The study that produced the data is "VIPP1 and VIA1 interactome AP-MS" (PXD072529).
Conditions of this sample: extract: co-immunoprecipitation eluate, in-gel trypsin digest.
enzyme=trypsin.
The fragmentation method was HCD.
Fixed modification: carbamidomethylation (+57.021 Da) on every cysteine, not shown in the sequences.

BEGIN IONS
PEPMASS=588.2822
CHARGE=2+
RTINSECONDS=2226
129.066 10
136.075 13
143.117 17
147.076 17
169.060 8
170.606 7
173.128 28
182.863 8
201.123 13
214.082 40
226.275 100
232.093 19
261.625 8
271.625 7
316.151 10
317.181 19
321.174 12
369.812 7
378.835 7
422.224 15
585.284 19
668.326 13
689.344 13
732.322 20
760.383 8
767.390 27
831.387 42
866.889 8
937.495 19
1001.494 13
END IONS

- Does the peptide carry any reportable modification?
  Yes, namely oxidation on M6.

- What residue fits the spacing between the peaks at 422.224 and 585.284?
  With a residue mass of 163.063, tyrosine (Y) matches the gap of 163.060.

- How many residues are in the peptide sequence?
  11 amino acid residues.

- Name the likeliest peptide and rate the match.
  SSGIVM(+15.99)YTSSK
Estimated confidence: firm, 99%

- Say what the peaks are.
  831.387: y7
214.082: b3-H2O
767.390: y7-CH4SO
732.322: y6
585.284: y5
937.495: y9-CH4SO
232.093: b3
147.076: a2
422.224: y4
136.075: immonium Y
1001.494: y9
668.326: y6-CH4SO
321.174: y3

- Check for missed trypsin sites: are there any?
  The peptide contains none.